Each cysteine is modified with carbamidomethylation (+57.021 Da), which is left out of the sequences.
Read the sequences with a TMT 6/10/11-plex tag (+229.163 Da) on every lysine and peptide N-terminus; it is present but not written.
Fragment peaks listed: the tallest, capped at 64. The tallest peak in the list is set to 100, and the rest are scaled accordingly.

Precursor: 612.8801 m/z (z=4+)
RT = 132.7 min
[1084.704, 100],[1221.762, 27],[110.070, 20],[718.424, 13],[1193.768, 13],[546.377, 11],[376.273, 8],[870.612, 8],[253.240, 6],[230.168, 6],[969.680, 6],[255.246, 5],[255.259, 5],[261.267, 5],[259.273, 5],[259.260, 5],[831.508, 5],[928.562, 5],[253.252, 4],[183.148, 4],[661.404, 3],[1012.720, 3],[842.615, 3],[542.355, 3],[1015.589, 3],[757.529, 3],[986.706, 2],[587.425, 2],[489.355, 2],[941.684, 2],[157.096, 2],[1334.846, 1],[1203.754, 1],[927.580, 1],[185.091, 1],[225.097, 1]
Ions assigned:
mz,ion
376.273,y1
489.355,y2
546.377,y3
661.404,y4
718.424,y5
831.508,y6
928.562,y7
1015.589,y8
587.425,b1
757.529,b3
870.612,b4
969.680,b5
1084.704,b6
1221.762,b7
1334.846,b8
1203.754,b7-H2O
842.615,a4
941.684,a5
1193.768,a7
157.096,int SP-CO
185.091,int SP
110.070,immonium H
230.168,intact tag
Sequences that fit:
1. KIGLVDHIVSPLGDGLK - 99%
Error: -7.0 ppm | Matched intensity: 83% | Bonds covered: 15 of 16 | From protein: Trifunctional enzyme subunit alpha, mitochondrial (MGAL_10B033388, A0A8B6CMG1) | Protein positions: 213-229 | Measured neutral mass: 2447.491 Da

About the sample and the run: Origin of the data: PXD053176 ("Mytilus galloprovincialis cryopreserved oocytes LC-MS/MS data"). Organism: Mytilus galloprovincialis. The sample: material: oocytes; multiplexed conditions: seawater control, DMSO 1.5 M, ethylene glycol 1.5 M, each cryoprotectant with flash freezing or monitored slow freezing; fraction: 7. Digestion was done with trypsin. The instrument in this experiment was LTQ Orbitrap Elite.